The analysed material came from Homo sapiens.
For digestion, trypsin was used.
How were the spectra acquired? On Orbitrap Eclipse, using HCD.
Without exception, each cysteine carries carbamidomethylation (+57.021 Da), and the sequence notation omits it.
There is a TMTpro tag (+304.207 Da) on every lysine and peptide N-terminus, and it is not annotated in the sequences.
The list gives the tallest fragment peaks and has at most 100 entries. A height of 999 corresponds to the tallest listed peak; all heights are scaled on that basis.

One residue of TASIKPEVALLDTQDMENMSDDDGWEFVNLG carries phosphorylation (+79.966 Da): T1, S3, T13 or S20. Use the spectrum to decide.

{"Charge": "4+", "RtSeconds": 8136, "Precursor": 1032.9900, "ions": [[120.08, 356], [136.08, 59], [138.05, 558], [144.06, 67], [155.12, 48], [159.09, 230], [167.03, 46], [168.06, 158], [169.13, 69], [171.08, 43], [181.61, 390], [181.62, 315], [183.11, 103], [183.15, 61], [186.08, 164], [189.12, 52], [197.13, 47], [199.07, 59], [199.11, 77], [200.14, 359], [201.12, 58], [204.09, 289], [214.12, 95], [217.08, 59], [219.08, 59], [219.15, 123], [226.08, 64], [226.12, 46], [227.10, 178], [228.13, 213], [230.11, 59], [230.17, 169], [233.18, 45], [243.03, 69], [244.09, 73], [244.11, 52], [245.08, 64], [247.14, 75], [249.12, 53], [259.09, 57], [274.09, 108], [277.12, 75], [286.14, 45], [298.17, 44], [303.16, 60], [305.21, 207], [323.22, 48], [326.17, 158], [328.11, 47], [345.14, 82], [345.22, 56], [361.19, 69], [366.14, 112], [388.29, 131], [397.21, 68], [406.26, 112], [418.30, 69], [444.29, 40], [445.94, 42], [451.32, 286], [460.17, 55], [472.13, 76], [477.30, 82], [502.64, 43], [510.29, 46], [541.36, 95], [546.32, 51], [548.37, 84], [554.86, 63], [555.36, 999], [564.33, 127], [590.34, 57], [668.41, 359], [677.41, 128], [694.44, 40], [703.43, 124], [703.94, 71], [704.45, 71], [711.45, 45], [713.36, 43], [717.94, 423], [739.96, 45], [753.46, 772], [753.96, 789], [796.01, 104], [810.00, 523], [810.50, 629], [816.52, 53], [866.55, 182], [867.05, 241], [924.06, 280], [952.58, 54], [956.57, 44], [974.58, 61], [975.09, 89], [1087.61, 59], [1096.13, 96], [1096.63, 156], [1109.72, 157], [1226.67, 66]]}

Modification at S20 explains b13²⁺ at 974.58 and b15²⁺ at 1096.13; modification at T13 does not. b5²⁺ at 555.36, b9²⁺ at 753.46 and b10²⁺ at 810.00 can be matched with the modification on S20, but not with it on S3. With the modification on S20 there is a fit to b5²⁺ at 555.36, b9²⁺ at 753.46 and b10²⁺ at 810.00; with it on T1 there is not. So it is S20: TASIKPEVALLDTQDMENMS[Phospho]DDDGWEFVNLG.

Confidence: 95%
Annotation:
555.36 b5²⁺
753.96 b9²⁺ iso1
753.46 b9²⁺
810.50 b10²⁺ iso1
810.00 b10²⁺
717.94 b8²⁺
668.41 b7²⁺
120.08 immonium F
924.06 b12²⁺
867.05 b11²⁺ iso1
159.09 immonium W
305.21 tag ion
866.55 b11²⁺
326.17 internal PEV
1109.72 b5
1096.63 b15²⁺ iso1
677.41 b4
564.33 b3
406.26 b1
1096.13 b15²⁺
975.09 b13²⁺ iso1
345.14 internal DTQ
477.30 b2
361.19 internal FVN
397.21 internal PEVA
974.58 b13²⁺
303.16 y3
1087.61 b15-NH3²⁺
460.17 internal DTQD
189.12 y2
546.32 b3-H2O
510.29 internal PEVAL
286.14 y3-NH3